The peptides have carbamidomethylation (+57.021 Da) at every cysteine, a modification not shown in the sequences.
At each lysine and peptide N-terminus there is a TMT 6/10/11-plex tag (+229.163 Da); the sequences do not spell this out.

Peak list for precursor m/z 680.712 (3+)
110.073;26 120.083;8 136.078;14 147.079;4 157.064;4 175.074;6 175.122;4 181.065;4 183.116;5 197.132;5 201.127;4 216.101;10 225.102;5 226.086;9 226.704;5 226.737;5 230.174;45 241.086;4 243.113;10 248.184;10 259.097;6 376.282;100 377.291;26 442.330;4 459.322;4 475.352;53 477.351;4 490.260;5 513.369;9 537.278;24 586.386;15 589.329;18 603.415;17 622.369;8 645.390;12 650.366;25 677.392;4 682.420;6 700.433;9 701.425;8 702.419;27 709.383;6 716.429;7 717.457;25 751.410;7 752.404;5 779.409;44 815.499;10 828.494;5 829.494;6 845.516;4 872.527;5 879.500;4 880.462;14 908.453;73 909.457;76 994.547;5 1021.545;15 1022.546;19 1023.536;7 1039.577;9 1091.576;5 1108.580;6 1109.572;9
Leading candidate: FCLEEISSQNQVK
Estimated confidence: 99%
Modifications: only the fixed ones
Theoretical neutral mass: 2039.0763 Da
Observed mass: 2039.114 Da
Order not shown by the fragments: F1-C2
Annotated peaks: 376.282 y1, 909.457 b5 isotope, 908.453 b5, 475.352 y2, 230.174 cleaved tag, 779.409 b4, 377.291 y1 isotope, 650.366 b3, 717.457 y4, 537.278 b2, 1022.546 b6 isotope, 603.415 y3, 586.386 y3-NH3, 1021.545 b6, 880.462 a5, 216.101 int SQ, 243.113 int QN, 700.433 y4-NH3, 622.369 a3, 120.083 imm F, 751.410 a4, 1023.536 b6 2nd isotope, 175.074 int SS, 259.097 int EE, 1108.580 b7, 183.116 int IS-H2O, 828.494 y5-NH3, 752.404 a4 isotope, 147.079 int SS-CO, 201.127 int IS, 157.064 int SS-H2O, 845.516 y5, 241.086 int EE-H2O

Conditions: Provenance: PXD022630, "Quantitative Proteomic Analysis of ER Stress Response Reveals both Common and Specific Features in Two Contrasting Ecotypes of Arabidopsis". The sample originates from Arabidopsis thaliana. Conditions of this sample: material: whole seedlings. The sample was digested using trypsin. MS instrument: Q Exactive | fragmentation: HCD.